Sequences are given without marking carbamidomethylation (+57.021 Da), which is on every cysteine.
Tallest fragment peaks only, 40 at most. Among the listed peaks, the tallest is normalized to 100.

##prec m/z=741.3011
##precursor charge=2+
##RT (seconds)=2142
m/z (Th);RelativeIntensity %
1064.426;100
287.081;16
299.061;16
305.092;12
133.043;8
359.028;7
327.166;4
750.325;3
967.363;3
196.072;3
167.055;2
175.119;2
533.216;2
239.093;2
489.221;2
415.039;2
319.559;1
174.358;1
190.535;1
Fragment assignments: {"175.119": "y(1)", "489.221": "y(4)", "750.325": "y(7)", "967.363": "y(9)", "1064.426": "y(10)", "305.092": "b(3)", "287.081": "b(3)-H2O", "133.043": "immonium C(cam)"}
Ranked matches:
1. GSCIPGCSSSPGCR	high
Calculated monoisotopic mass: 1480.5857 Da
Explained intensity: 78%
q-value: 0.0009
Protein match: MIP29201p (CG42688-RA, F0JAR8)
Location: 36-49
Neutral mass: 1480.588 Da

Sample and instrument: The analysed material came from Drosophila melanogaster. Experimental condition: strain: w1118; material: sperm from seminal vesicles; time: 7 days old; medium: cornmeal medium. The protease here was trypsin. The peptides were measured on Q Exactive.